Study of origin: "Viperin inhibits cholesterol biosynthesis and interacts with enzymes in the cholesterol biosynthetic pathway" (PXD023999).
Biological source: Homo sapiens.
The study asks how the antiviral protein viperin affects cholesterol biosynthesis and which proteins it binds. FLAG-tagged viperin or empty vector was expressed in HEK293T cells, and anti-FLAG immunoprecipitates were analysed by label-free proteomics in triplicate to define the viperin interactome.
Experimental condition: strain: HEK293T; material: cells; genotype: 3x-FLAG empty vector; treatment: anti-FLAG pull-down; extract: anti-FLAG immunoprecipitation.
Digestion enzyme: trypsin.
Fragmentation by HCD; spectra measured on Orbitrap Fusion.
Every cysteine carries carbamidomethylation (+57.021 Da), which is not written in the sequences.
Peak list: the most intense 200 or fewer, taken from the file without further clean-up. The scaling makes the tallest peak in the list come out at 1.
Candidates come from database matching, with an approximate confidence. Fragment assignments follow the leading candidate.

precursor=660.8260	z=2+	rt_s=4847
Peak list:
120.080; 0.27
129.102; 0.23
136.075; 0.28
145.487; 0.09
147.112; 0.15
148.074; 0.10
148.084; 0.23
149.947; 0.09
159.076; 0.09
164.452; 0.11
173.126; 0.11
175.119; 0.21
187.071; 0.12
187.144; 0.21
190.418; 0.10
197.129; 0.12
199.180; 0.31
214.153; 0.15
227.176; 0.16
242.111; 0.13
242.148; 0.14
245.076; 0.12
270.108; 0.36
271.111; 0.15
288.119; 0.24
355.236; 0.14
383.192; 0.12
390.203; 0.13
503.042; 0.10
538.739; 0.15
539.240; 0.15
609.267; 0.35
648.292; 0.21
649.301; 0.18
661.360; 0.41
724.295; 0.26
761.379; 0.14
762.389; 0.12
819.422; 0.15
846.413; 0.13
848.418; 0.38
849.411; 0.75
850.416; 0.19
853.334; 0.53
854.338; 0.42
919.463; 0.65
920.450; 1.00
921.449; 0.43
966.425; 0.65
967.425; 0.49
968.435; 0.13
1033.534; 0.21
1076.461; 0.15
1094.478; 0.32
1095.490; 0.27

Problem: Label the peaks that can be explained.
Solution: 175.119 is y1 +R, 609.267 is y5, 724.295 is y6 +D, 853.334 is y7 +E, 966.425 is y8 +I, 1094.478 is y9 +Q, 227.176 is b2 +IL, 355.236 is b3 +Q, 1076.461 is y9-18, 538.739 is y9-18(2+), 199.180 is a2, 539.240 is y9-18(2+) M+1, 854.338 is y7 M+1, 967.425 is y8 M+1, 968.435 is y8 M+2, 1095.490 is y9 M+1

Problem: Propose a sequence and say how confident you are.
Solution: ILQIEDSEMSR
Confidence: high, 99%
Looks chimeric with: DATIASLEETNR (2+), giving 187.071 is b2, 288.119 is b3, 648.292 is y5, 761.379 is y6, 848.418 is y7